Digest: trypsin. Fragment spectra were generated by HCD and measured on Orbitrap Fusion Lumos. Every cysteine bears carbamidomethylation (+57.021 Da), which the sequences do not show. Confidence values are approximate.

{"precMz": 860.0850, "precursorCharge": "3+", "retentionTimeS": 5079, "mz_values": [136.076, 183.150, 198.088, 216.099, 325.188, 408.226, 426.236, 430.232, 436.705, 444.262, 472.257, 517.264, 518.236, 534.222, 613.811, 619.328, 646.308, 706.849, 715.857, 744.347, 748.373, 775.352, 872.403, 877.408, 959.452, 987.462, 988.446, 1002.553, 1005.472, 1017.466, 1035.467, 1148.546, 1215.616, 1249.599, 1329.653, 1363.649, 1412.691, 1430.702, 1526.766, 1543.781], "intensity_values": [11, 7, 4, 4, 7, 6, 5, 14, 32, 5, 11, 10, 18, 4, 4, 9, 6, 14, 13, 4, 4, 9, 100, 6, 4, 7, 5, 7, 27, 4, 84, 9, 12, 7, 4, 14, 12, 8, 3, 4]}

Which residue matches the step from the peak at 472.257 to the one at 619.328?
Peak-to-peak difference 147.071; matches phenylalanine (F), residue mass 147.068.

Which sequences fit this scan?
GFGPIFEEQPINTIYPEESPEGK - confident, 99%

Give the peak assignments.
y8 at 872.403, y9 at 1035.467, y8++ at 436.705, b9 at 1005.472, y9++ at 518.236, y12 at 1363.649, y4 at 430.232, b13-H2O at 1412.691, b11 at 1215.616, b5 at 472.257, imm. Y at 136.076, y5 at 517.264, b6 at 619.328, y7 at 775.352, y10 at 1148.546, b13 at 1430.702, int(PIN) at 325.188, y11 at 1249.599, b9-H2O at 987.462, y6 at 646.308, b8 at 877.408, a5 at 444.262, int(PINT) at 426.236, b9-NH3 at 988.446, b7 at 748.373, int(NT-H2O) at 198.088, b12 at 1329.653, int(NT) at 216.099, int(FEEQ) at 534.222, b14 at 1543.781, y9-H2O at 1017.466, b14-NH3 at 1526.766